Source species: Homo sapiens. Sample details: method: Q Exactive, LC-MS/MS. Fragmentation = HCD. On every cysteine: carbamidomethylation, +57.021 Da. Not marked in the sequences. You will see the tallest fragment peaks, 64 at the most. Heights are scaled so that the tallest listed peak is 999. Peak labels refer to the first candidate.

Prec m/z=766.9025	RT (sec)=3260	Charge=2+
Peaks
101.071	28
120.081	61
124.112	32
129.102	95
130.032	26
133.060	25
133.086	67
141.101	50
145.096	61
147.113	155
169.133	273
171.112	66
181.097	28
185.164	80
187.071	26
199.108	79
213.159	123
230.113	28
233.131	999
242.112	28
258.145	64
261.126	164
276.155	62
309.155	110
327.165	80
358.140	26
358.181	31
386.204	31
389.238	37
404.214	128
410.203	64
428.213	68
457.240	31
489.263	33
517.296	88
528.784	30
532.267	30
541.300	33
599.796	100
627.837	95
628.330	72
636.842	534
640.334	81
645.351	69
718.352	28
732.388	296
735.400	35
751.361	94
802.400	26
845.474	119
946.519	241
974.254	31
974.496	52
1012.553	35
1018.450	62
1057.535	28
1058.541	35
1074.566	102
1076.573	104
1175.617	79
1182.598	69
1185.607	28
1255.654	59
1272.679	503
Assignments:
* 101.071 = immonium Q
* 129.102 = y1-H2O
* 147.113 = y1
* 171.112 = internal PT-CO
* 181.097 = internal PT-H2O
* 199.108 = internal PT
* 230.113 = internal TQ
* 233.131 = a2
* 258.145 = y2-H2O
* 261.126 = b2
* 276.155 = y2
* 309.155 = internal PTQ-H2O
* 327.165 = internal PTQ
* 358.181 = b3
* 386.204 = internal ISQG
* 389.238 = y3
* 428.213 = internal PTQT
* 517.296 = y5
* 528.784 = y10-H2O++
* 541.300 = internal PTQTI
* 627.837 = y12-H2O++
* 628.330 = y6-NH3
* 636.842 = y12++
* 645.351 = y6
* 732.388 = y7
* 845.474 = y8
* 946.519 = y9
* 1074.566 = y10
* 1175.617 = y11
* 1255.654 = y12-NH3
* 1272.679 = y12
Possible sequences:
1) M[Oxidation]LPTQTISQGAIEK: 0.99
Molecular formula: C65H113N17O23S; Bond coverage: 11 of 13; Protein's organism: Homo sapiens; Observed mass: 1531.790 Da; Order taken from the database: M1-L2, G10-A11